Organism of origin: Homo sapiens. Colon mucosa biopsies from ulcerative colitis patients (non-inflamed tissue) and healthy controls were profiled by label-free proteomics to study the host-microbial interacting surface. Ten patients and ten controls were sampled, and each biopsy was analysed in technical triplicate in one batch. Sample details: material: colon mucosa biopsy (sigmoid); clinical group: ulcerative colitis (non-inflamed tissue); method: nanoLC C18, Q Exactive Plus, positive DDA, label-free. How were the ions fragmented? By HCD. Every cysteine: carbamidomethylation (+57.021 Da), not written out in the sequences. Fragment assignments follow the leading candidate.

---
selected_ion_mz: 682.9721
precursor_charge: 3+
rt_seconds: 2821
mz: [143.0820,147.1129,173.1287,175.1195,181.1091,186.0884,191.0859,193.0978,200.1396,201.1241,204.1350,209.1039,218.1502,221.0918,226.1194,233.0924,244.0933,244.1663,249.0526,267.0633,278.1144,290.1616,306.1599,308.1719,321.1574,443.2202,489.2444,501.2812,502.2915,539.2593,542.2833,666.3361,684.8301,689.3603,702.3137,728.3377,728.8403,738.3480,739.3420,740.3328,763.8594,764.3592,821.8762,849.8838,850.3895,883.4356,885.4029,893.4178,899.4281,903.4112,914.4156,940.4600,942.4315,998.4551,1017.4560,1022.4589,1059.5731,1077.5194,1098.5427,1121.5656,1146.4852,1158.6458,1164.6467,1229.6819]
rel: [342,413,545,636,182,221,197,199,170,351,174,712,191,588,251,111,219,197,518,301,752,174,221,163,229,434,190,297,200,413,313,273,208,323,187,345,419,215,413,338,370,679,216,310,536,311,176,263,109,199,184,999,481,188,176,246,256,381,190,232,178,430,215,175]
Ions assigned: 175.12: y1 | 186.09: int GGA | 193.10: a2 | 221.09: b2 | 244.09: int AGD | 278.11: b3 | 306.16: y2 | 443.22: y3 | 539.26: y9++ | 542.28: y4 | 684.83: y12++ | 689.36: y5 | 728.34: y13++ | 728.84: y13++ iso1 | 763.86: y14++ | 764.36: y14++ iso1 | 849.88: y16++ | 850.39: y16++ iso1 | 883.44: y7 | 885.40: y17++ | 940.46: y8 | 942.43: y19++ | 1077.52: y9
Call: YGGAGDASSGFHGGHFVHMR 0.99
Molecular formula: C89H123N29O26S; Neutral mass: 2045.894 Da